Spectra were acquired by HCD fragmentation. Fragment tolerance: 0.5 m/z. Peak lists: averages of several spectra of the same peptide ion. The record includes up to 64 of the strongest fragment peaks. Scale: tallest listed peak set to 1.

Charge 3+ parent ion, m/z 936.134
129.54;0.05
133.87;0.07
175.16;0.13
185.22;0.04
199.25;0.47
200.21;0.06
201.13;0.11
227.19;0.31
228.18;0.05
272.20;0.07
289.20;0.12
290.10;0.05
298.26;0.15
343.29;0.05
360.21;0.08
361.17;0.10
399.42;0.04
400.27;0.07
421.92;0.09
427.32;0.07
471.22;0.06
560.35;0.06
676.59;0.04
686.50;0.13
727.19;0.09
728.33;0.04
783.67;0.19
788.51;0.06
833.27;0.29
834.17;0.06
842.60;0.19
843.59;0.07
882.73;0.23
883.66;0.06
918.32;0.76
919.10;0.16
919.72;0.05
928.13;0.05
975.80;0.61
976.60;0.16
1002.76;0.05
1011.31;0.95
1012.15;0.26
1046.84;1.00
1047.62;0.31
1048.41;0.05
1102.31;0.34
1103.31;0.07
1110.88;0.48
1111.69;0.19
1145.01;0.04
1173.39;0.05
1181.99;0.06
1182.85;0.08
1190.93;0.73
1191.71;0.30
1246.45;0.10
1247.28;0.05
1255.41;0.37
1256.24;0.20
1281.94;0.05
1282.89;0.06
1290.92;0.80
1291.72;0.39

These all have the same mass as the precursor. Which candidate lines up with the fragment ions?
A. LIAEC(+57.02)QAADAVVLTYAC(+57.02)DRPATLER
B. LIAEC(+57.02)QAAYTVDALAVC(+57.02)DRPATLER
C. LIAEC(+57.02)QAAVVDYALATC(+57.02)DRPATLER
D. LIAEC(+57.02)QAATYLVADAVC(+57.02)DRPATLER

LIAEC(+57.02)QAADAVVLTYAC(+57.02)DRPATLER (A).

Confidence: confident, 99%
Fragment annotation:
- 175.16: y1
- 686.50: y6
- 842.60: y7
- 421.92: y7++
- 676.59: y11++
- 727.19: y12++
- 783.67: y13++
- 833.27: y14++
- 882.73: y15++
- 918.32: y16++
- 975.80: y17++
- 1011.31: y18++
- 1046.84: y19++
- 1110.88: y20++
- 1190.93: y21++
- 1255.41: y22++
- 1290.92: y23++
- 227.19: b2
- 298.26: b3
- 427.32: b4
- 1145.01: b21++
- 400.27: y3-NH3
- 199.25: a2
- 1246.45: y22-H2O++ or y22-NH3++
- 843.59: y7 isotope